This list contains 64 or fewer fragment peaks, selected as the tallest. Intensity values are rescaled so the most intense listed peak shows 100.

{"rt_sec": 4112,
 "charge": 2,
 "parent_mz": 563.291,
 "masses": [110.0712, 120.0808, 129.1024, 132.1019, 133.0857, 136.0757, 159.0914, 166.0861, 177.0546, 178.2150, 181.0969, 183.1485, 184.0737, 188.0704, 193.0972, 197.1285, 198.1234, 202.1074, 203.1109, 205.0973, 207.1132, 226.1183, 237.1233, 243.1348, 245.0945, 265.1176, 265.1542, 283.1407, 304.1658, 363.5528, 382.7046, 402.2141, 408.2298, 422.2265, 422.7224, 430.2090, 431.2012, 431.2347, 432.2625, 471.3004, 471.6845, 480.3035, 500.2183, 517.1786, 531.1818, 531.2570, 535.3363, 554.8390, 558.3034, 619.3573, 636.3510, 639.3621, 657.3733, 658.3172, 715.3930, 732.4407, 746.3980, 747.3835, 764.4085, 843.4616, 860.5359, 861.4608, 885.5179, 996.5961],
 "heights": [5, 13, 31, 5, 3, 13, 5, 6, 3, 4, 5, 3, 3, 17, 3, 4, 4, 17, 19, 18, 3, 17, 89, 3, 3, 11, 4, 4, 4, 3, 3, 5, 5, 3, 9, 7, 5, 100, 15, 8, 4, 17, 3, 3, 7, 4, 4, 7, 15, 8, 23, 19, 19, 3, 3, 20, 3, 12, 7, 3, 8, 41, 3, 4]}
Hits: {"TYPQGFKVW": "very strong, 99%"}
Cleavages seen: 6 of 8
Source protein: Cytochrome P450 4F2 (CYP4F2, P78329)
Protein's organism: Homo sapiens
Residues the ladder does not order: T1-Y2, G5-F6
Annotation:
ion	m/z
y7^2	431.2347
a2	237.1233
y7	861.4608
y5	636.3510
int. PQGFKV	657.3733
y1	205.0973
int. PQ	226.1183
int. PQGFK	558.3034
y3	432.2625
immonium Y	136.0757
immonium F	120.0808
y6-17	747.3835
b2	265.1176
y7-17^2	422.7224
y6	764.4085
int. PQGF	430.2090
immonium W	159.0914
y2	304.1658
int. PQ-28	198.1234
int. PQG	283.1407
y6^2	382.7046

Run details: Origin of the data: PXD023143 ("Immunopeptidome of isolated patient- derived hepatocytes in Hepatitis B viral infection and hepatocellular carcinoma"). Sample: Homo sapiens. Experimental condition: extract: HLA-I bound peptides (immunoprecipitation). Keep in mind that nobody digested this sample with a protease before measuring it. The peptide ions were fragmented by HCD; the mass spectrometer was Orbitrap Fusion Lumos.